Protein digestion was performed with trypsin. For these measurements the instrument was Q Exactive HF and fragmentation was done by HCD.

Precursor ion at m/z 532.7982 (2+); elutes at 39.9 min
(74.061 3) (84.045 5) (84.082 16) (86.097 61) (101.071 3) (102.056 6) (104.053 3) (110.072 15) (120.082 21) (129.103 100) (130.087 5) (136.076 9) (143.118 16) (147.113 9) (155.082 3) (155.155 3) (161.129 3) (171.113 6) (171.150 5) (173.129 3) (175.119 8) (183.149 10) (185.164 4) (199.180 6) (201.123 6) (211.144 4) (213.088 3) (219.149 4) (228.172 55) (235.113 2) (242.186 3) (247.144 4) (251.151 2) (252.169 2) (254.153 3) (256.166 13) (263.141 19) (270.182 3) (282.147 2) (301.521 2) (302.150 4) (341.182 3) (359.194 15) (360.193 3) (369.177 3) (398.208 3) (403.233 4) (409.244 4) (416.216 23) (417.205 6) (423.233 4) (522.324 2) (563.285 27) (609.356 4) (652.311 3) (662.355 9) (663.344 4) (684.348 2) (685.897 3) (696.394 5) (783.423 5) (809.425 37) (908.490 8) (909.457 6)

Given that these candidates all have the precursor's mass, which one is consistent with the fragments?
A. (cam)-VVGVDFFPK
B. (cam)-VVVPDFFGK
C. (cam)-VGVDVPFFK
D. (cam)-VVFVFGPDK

D

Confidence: 85%
Labelled peaks: 84.082: Imm-K-NH3, 120.082: Imm-F, 129.103: a1, 130.087: y1-NH3, 147.113: y1, 155.082: internal-GP, 213.088: internal-PD, 219.149: internal-VF-CO, 228.172: a2, 247.144: internal-VF, 256.166: b2, 282.147: y5^2+, 302.150: internal-FGP, 341.182: y3-H2O, 359.194: y3, 398.208: y4-H2O, 403.233: b3, 416.216: y4, 563.285: y5, 662.355: y6, 809.425: y7, 908.490: y8